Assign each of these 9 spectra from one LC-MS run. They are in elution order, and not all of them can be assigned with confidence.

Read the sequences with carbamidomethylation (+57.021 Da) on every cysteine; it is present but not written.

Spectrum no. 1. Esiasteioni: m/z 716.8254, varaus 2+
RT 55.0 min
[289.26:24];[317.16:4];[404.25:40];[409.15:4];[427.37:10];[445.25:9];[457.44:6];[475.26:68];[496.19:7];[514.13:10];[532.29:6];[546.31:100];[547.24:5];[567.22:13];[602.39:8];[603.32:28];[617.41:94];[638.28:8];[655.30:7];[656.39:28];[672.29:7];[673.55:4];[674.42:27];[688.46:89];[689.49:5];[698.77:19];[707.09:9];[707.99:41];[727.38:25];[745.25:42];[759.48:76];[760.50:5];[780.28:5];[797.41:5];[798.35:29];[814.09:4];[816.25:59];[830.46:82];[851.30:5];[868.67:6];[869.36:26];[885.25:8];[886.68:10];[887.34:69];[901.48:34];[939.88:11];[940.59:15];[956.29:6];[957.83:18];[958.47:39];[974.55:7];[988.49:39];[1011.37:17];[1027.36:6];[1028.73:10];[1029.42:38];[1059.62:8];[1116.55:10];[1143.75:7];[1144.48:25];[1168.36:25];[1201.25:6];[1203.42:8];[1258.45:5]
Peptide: GGDSGASAAAAAAADGGR (prob. 99%)
Chemical formula: C54H89N21O25 | Explained intensity: 85% | Precursor neutral mass: 1431.636 Da
Peak labels:
y3: 289.26
b4: 317.16
y4: 404.25
b6-H2O: 427.37
b6: 445.25
y5-H2O: 457.44
y5: 475.26
b7-H2O: 514.13
b7: 532.29
y6: 546.31
y6 M+1: 547.24
y15^2+: 602.39
b8: 603.32
y7: 617.41
b9-H2O: 656.39
b9: 674.42
y8: 688.46
y8 M+1: 689.49
precursor-H2O^2+: 707.99
b10-H2O: 727.38
b10: 745.25
y9: 759.48
y9 M+1: 760.50
b11-H2O: 798.35
b11: 816.25
y10: 830.46
b12-H2O: 869.36
b12: 887.34
y11: 901.48
b13-H2O: 940.59
b13: 958.47
y12: 988.49
b14-H2O: 1011.37
b14: 1029.42
y13: 1059.62
y14: 1116.55
b15: 1144.48
y15: 1203.42
b17: 1258.45

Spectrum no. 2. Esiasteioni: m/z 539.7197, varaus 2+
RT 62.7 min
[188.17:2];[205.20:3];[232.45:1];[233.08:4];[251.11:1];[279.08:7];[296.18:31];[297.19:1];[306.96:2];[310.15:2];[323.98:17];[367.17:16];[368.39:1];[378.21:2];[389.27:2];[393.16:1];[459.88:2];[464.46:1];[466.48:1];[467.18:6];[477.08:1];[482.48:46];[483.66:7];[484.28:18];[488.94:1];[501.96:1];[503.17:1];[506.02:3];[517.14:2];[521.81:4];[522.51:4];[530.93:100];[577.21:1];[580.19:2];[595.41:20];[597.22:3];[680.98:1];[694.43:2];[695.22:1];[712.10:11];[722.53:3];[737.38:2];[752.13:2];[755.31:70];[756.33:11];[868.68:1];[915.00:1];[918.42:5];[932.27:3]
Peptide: CYCIDGYK (prob. 99%)
Chemical formula: C46H67N11O15S2 | Explained intensity: 84% | Precursor neutral mass: 1077.425 Da
Peak labels:
a2: 296.18
b2: 323.98
y3: 367.17
y6^2+: 378.21
y4: 482.48
y4 M+1: 483.66
b3: 484.28
precursor-H2O^2+: 530.93
b4-NH3: 580.19
y5: 595.41
b4: 597.22
b5: 712.10
y6: 755.31
y6 M+1: 756.33
y7: 918.42
b7: 932.27

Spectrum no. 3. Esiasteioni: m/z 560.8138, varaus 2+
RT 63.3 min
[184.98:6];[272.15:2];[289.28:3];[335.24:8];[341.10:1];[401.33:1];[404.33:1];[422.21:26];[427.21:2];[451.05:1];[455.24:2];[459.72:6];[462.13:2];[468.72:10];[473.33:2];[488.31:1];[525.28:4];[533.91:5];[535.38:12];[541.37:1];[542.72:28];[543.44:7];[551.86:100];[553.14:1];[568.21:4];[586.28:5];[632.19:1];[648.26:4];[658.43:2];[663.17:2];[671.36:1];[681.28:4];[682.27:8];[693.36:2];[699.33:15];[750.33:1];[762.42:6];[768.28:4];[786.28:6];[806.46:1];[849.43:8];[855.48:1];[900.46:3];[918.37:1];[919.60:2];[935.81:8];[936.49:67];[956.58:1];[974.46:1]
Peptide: ALSSNLISSTK (prob. 99%)
Chemical formula: C47H85N13O18 | Explained intensity: 79% | Precursor neutral mass: 1119.613 Da
Peak labels:
b2: 184.98
b3: 272.15
y3: 335.24
y4: 422.21
b5-H2O: 455.24
y9-H2O^2+: 459.72
y9^2+: 468.72
y10^2+: 525.28
y5: 535.38
precursor-H2O^2+: 551.86
b6-H2O: 568.21
b6: 586.28
y6: 648.26
b7-H2O: 681.28
b7-NH3: 682.27
b7: 699.33
y7: 762.42
b8-H2O: 768.28
b8: 786.28
y8: 849.43
y9: 936.49
b10: 974.46

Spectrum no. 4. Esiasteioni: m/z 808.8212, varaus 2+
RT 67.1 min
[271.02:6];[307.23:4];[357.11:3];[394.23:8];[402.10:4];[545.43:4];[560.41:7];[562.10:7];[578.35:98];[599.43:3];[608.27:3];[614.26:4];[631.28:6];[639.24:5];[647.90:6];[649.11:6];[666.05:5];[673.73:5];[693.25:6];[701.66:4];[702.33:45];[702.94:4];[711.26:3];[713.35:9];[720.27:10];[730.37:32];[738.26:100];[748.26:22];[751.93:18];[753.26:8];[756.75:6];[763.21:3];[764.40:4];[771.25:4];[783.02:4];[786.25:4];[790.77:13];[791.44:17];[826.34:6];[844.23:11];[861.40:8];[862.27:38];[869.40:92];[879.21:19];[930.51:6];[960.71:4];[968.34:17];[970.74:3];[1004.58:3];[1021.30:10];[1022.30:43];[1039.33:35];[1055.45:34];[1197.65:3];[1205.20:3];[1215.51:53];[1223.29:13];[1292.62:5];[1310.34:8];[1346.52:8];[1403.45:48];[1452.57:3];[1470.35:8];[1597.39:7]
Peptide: NVGMCSVMCPSSCK (prob. 99%)
Chemical formula: C61H105N19O22S5 | Explained intensity: 82% | Precursor neutral mass: 1615.628 Da
Peak labels:
b3: 271.02
y2: 307.23
y3: 394.23
b4: 402.10
b5: 562.10
y5: 578.35
y10^2+: 608.27
b6-H2O: 631.28
y11^2+: 673.73
y12^2+: 702.33
y6-H2O or a7: 720.27
b7-H2O: 730.37
y6: 738.26
b7: 748.26
y13^2+: 751.93
b8-H2O: 861.40
b8-NH3: 862.27
y7: 869.40
b8: 879.21
y8: 968.34
b9-H2O: 1021.30
b9-NH3: 1022.30
b9: 1039.33
y9: 1055.45
y10: 1215.51
b11: 1223.29
b12-H2O: 1292.62
b12: 1310.34
y11: 1346.52
y12: 1403.45
b13-H2O: 1452.57
b13: 1470.35

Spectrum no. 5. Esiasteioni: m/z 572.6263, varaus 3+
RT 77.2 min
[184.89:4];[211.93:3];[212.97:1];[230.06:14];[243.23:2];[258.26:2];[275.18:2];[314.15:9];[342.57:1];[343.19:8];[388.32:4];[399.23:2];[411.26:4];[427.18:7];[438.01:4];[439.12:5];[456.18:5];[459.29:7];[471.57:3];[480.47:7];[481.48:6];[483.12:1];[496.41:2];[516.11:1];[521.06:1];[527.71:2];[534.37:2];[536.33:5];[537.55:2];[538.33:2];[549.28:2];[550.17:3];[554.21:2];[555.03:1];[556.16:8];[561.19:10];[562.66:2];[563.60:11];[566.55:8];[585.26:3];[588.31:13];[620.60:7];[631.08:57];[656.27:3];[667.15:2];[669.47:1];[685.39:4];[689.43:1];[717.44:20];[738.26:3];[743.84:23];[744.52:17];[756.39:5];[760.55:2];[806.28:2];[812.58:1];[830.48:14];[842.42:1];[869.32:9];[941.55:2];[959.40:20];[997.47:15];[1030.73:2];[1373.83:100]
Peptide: DNIIEGISNPEMQKK (prob. 99%)
Chemical formula: C72H122N20O26S | Explained intensity: 48% | Precursor neutral mass: 1714.857 Da
Peak labels:
b2-H2O: 211.93
b2: 230.06
y2-NH3: 258.26
y2: 275.18
b3: 343.19
y7^2+: 438.01
b4-NH3: 439.12
b4: 456.18
y10^2+: 566.55
b5: 585.26
y11^2+: 631.08
y13^2+: 743.84
y6: 760.55
b8: 842.42
y12: 1373.83

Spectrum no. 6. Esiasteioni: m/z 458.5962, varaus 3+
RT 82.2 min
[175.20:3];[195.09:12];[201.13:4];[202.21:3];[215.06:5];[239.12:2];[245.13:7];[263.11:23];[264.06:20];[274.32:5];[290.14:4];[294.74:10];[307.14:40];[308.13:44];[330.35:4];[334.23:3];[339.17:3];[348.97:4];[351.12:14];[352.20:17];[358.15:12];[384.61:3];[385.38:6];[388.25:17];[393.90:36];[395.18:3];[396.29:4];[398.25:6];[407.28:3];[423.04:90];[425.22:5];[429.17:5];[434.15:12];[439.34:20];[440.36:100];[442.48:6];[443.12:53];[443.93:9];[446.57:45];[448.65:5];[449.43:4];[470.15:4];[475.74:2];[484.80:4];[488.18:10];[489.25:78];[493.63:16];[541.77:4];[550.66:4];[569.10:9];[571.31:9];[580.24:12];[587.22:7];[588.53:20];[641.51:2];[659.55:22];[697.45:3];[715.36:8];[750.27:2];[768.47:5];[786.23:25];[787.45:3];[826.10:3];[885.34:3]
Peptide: LTSSVVQAVTNVR (prob. 99%)
Chemical formula: C58H104N18O20 | Explained intensity: 39% | Precursor neutral mass: 1372.767 Da
Peak labels:
y1: 175.20
b4^2+ or y3^2+: 195.09
b2: 215.06
y6^2+: 330.35
b7^2+: 358.15
y3: 388.25
b8^2+: 393.90
b9-H2O^2+: 434.15
b9^2+: 443.12
b5: 488.18
y4: 489.25
y9^2+ or b10^2+: 493.63
y5-NH3 or y11-H2O^2+: 571.31
y11^2+: 580.24
b6: 587.22
y5: 588.53
y6: 659.55
b7: 715.36
b8: 786.23

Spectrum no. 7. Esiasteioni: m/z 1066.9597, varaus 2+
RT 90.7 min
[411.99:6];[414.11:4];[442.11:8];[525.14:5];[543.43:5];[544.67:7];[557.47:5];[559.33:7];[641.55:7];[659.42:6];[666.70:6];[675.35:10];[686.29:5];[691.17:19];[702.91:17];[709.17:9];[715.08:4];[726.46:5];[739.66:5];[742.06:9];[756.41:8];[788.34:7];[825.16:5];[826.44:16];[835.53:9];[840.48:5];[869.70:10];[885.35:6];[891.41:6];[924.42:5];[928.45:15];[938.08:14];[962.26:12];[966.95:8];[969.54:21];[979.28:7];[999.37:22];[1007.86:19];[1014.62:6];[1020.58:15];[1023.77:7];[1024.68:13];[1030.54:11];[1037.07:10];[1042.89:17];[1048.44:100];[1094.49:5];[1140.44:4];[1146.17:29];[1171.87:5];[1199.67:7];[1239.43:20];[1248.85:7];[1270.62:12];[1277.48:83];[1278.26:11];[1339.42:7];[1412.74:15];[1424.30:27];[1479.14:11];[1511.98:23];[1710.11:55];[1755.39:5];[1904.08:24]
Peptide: no peptide assigned
Precursor neutral mass: 2131.905 Da

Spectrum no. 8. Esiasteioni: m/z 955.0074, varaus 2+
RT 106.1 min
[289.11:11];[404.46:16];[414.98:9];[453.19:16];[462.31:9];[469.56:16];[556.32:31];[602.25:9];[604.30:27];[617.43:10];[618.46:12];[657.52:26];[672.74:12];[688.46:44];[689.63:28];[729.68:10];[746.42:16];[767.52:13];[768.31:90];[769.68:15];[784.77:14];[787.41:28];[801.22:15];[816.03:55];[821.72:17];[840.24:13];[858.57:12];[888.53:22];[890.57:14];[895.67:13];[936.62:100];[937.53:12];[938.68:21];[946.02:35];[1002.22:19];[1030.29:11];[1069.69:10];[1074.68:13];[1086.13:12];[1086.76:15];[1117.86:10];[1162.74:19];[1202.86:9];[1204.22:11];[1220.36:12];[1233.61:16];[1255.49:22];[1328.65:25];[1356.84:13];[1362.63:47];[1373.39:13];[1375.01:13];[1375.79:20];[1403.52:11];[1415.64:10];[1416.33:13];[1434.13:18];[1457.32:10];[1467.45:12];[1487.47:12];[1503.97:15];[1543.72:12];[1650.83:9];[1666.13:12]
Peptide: no peptide assigned
Precursor neutral mass: 1908.000 Da

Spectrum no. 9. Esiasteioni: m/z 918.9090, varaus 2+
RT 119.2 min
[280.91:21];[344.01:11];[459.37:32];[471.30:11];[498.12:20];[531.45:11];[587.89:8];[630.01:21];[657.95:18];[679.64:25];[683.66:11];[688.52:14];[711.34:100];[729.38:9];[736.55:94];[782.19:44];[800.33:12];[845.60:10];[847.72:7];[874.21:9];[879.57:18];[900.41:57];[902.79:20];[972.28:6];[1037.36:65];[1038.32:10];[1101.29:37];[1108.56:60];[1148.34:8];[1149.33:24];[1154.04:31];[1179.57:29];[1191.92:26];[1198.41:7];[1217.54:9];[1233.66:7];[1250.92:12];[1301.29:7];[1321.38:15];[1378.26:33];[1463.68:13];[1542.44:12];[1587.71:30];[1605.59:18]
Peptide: GGDSGAAAAAADGEGGYGGLGR (prob. 99%)
Chemical formula: C73H113N25O31 | Explained intensity: 63% | Precursor neutral mass: 1835.803 Da
Peak labels:
y5: 459.37
b7-H2O: 498.12
b9: 657.95
b10-H2O: 711.34
b10: 729.38
y8: 736.55
b11-H2O: 782.19
b11: 800.33
b13: 972.28
y11: 1037.36
y11 M+1: 1038.32
b14: 1101.29
y12: 1108.56
y13: 1179.57
b16-NH3: 1198.41
y14-NH3: 1233.66
y15: 1321.38
b17: 1378.26
y17: 1463.68
b20-H2O: 1587.71
b20: 1605.59

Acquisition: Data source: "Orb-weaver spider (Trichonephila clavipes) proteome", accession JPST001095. Origin (species): Trichonephila clavipes. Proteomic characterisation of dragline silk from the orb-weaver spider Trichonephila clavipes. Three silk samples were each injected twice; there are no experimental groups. Experimental condition: material: dragline silk. The peptides result from digestion with trypsin. The spectra were recorded on LTQ Orbitrap. Low-resolution MS/MS; allow 0.5 m/z on fragment masses.